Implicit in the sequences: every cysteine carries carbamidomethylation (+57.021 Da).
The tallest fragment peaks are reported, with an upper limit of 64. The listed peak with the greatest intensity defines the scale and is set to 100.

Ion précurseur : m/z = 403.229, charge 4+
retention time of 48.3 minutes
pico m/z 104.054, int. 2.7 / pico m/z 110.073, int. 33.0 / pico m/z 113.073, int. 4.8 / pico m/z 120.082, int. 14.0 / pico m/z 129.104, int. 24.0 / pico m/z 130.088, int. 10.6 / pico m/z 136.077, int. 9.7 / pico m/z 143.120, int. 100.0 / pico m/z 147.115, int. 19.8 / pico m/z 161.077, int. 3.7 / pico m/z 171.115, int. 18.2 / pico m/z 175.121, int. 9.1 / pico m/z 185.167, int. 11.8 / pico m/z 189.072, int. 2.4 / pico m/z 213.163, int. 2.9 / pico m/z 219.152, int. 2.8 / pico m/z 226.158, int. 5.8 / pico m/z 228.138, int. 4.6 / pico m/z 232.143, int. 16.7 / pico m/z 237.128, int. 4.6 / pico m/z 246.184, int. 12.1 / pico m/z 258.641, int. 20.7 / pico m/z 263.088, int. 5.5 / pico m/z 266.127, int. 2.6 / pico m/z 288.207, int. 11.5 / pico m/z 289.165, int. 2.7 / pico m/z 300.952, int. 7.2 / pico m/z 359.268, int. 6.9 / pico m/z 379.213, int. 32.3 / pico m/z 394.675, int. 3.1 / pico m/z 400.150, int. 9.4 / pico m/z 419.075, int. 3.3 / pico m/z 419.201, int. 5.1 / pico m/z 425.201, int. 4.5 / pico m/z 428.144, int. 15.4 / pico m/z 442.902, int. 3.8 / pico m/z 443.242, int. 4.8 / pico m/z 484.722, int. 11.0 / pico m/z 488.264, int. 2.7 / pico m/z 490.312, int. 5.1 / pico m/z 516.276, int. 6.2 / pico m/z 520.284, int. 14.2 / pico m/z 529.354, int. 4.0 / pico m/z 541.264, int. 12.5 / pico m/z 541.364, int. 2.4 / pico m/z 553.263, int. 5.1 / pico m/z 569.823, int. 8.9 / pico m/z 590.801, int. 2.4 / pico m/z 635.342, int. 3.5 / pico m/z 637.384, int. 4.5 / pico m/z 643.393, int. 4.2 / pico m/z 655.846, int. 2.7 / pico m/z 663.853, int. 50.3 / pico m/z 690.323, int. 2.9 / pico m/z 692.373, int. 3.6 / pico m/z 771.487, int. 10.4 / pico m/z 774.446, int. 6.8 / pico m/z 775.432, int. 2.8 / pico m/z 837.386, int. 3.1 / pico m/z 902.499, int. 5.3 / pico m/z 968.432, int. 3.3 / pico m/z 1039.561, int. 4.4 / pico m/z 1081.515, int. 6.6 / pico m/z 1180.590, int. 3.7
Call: LGIGMVHQHFMLVK
Confidence in the match: 99%
Elemental formula: C74H120N20O16S2 | Monoisotopic mass: 1608.8633 Da | Matched intensity: 65% | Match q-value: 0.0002 | Measured neutral mass: 1608.887 Da | Residues whose order the peaks leave open: L1-G2
Peak assignments: 147.115 [y1] | 246.184 [y2] | 359.268 [y3] | 490.312 [y4] | 637.384 [y5] | 774.446 [y6] | 902.499 [y7] | 1039.561 [y8] | 520.284 [y8^2+] | 569.823 [y9^2+] | 635.342 [y10^2+] | 663.853 [y11^2+] | 442.902 [y11^3+] | 171.115 [b2] | 129.104 [y1-18] | 130.088 [y1-17] | 379.213 [y6-17^2+] | 443.242 [y7-17^2+] | 143.120 [a2] | 161.077 [GM-28 internal] | 185.167 [LV-28 internal] | 189.072 [GM internal] | 213.163 [LV internal] | 228.138 [GIG internal] | 266.127 [HQ internal] | 425.201 [GMVH internal] | 104.054 [M immonium] | 110.073 [H immonium] | 120.082 [F immonium]

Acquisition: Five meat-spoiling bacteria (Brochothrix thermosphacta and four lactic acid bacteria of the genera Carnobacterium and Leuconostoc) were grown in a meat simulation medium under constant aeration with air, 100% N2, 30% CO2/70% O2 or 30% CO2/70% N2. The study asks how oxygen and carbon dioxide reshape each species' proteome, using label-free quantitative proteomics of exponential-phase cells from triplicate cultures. Recorded for this sample: material: bacterial cells; medium: meat simulation medium; time: exponential growth phase. Peptides were generated by digestion with trypsin. Precursors were fragmented using HCD; instrument: Q Exactive HF-X.